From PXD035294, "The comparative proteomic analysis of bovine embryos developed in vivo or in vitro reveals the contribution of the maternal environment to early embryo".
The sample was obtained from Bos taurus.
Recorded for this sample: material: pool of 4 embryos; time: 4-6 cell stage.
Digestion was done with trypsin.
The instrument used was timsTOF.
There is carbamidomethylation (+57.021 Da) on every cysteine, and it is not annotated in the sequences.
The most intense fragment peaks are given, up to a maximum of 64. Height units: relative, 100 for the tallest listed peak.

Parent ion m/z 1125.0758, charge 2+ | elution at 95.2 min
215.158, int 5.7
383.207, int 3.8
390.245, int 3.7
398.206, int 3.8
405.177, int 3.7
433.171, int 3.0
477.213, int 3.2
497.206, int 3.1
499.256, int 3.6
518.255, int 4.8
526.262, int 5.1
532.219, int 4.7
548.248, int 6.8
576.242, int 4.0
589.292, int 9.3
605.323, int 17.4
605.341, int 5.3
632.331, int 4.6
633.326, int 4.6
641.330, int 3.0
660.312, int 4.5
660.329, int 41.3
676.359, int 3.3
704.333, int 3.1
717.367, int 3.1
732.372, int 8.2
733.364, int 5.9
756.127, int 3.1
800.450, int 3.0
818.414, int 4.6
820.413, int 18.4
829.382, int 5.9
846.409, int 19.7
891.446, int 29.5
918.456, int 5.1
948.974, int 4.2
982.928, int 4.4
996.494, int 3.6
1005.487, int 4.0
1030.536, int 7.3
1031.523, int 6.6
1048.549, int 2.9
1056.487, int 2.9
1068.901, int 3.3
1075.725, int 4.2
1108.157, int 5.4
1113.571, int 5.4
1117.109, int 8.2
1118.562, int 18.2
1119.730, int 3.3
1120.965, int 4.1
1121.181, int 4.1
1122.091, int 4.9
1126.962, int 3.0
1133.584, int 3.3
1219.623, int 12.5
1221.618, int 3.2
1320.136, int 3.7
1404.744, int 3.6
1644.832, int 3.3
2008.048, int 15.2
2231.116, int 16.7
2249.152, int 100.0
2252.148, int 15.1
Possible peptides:
1. LQFEAAWALTNIASGASELTR [0.98]
Modified residues: none | Molecular formula: C100H157N27O32 | Theoretical neutral mass: 2248.1488 Da | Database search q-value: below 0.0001 | From protein: Importin subunit alpha-8 (KPNA7, C1JZ66) | Protein positions: 127-147 | Species: Bos taurus | Measured neutral mass: 2248.137 Da | Residues whose order the peaks leave open: L1-E4, A8-L9, N11-I12, S14-G15, S17-R21
Matched peaks: internal QFE 405.177 | b4 518.255 | b5 589.292 | y5 605.323 | b6 660.329 | y6 676.359 | a7 818.414 | y8 820.413 | b7-NH3 829.382 | b7 846.409 | y9 891.446 | b9 1030.536 | b10-H2O 1113.571 | y11 1118.562 | y12 1219.623 | b16 1644.832 | precursor 2249.152